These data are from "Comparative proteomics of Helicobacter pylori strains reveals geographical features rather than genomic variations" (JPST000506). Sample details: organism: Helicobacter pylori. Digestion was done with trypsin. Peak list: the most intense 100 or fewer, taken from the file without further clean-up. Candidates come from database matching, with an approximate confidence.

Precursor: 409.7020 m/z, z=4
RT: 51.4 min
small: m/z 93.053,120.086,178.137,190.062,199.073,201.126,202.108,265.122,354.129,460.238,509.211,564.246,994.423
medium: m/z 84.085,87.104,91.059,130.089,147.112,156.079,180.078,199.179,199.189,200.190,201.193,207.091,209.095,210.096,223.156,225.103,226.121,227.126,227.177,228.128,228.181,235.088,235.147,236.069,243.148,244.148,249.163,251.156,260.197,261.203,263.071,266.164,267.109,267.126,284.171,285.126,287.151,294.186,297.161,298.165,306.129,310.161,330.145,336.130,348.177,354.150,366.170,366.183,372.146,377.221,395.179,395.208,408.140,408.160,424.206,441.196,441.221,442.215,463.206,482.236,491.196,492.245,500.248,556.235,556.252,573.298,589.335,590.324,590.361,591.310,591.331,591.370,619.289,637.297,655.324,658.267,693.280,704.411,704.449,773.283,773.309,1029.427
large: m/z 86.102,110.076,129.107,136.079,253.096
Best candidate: IDHLYEDLHSEHK (90%)
Calculated monoisotopic mass: 1634.7689 Da
Bond coverage: 5 of 12
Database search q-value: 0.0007
Observed mass: 1634.779 Da
Residues the ladder does not order: I1-H3, L4-L8, S10-E11
Peak labels:
* 147.112 = y1 +K
* 284.171 = y2 +H
* 500.248 = y4 +SE
* 637.297 = y5 +H
* 424.206 = y10(3+)
* 366.183 = b3 +IDH
* 130.089 = y1-NH3
* 395.208 = y3-H2O
* 482.236 = y4-H2O
* 619.289 = y5-H2O
* 201.126 = a2